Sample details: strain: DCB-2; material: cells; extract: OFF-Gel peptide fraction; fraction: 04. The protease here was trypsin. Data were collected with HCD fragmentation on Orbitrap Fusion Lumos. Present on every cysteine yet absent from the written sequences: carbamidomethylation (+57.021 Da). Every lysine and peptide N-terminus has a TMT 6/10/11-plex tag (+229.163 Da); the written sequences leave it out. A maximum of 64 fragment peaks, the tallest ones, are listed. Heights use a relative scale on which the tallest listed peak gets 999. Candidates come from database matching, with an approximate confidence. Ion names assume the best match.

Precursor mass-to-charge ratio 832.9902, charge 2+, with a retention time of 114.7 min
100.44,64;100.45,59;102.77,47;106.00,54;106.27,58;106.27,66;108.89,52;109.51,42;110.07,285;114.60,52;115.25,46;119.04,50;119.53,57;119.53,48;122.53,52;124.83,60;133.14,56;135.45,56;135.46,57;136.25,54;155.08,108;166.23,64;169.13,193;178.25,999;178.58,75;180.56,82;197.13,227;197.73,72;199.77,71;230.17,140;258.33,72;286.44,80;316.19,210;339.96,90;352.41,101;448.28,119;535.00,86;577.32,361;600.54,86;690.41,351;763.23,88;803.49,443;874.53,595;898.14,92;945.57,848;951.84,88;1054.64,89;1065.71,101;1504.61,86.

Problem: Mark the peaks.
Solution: 316.19 is y3 +PVT | 448.28 is b2 +FA | 577.32 is b3 +E | 690.41 is b4 +L | 803.49 is b5 +L | 874.53 is b6 +A | 945.57 is b7 +A | 155.08 is int PG | 169.13 is int PV-CO | 197.13 is int PV | 110.07 is immonium H | 230.17 is tag ion

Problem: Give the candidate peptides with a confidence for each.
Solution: FAELLAAHPGLPVT - secure

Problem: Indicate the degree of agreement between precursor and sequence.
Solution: The computed m/z is 832.9823; the error is therefore +9.5 ppm.

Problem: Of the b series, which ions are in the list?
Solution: b2, b3, b4, b5, b6 and b7.